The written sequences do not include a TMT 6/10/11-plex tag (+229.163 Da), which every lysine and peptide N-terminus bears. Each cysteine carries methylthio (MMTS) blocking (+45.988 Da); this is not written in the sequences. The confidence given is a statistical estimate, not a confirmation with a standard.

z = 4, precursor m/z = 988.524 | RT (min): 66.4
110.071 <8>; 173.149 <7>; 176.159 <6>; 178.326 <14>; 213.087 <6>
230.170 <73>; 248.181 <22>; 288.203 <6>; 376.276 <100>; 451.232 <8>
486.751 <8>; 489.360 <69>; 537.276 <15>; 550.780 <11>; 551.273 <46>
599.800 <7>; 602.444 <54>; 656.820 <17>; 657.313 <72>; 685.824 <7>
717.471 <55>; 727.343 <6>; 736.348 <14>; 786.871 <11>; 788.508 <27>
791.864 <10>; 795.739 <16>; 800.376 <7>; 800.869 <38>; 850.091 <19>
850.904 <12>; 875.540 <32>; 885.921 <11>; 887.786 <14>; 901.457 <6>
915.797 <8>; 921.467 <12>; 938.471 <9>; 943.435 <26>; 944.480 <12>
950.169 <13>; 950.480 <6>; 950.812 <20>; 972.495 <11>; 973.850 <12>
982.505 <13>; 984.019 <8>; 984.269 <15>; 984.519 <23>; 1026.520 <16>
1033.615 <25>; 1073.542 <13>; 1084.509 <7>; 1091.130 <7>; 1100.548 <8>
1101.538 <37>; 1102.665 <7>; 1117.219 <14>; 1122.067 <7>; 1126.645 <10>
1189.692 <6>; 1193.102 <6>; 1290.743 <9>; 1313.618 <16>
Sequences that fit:
  Q(deam)REEQAEPDGTEVADKAAYLTSLNSADLLK (very likely)
  QREEQ(deam)AEPDGTEVADKAAYLTSLNSADLLK (long shot)
The fragments leave the site open.
PTMs: deamidation on Q1
Elemental formula: C162[13C]12H283N40[15N]3O60
Intensity explained: 81%
Backbone bonds with an ion: 23 of 29
Organism: Mus musculus
Neutral mass: 3950.067 Da
Order not fixed by the main ion series: Q1-Q5, L23-N24
Labelled peaks for the first candidate: {"y1": 376.28, "tag ion": 230.17, "b9++": 657.31, "y2": 489.36, "y4": 717.47, "y3": 602.44, "b7++": 551.27, "b12++": 800.87, "b7": 1101.54, "y6": 875.54, "y5": 788.51, "b15++": 943.44, "y15++": 1033.62, "precursor-NH3++++ isotope": 984.52, "b22+++ isotope": 950.81, "b19+++": 850.09, "b9": 1313.62, "b18+++": 795.74, "precursor-NH3++++": 984.27, "b27+++": 1117.22, "b20+++": 887.79, "b11++": 736.35, "a7": 1073.54, "b21+++": 921.47, "b6": 972.50, "b14++": 885.92, "y17++": 1126.65, "b12-H2O++": 791.86, "y10": 1290.74, "b5++": 451.23, "b6++": 486.75, "precursor-H2O++++": 984.02, "y16++": 1091.13, "y8": 1102.67, "b8++": 599.80, "b10++": 685.82, "b7-NH3": 1084.51, "b16++": 1122.07, "b11-H2O++": 727.34, "b5": 901.46, "y9": 1189.69, "b22+++": 950.48, "internal-PD": 213.09, "b18++": 1193.10}

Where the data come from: Taxon: Mus musculus. Sample details: strain: C57BL/6J; material: quadriceps muscle; extract: TiO2 phosphopeptide enrichment (acetyl-lysine flow-through); sex: male; mixed groups: young, aged, aged + Corylin, pooled reference. The protein sample was treated with trypsin for digestion. The instrument in this experiment was Orbitrap Fusion Lumos.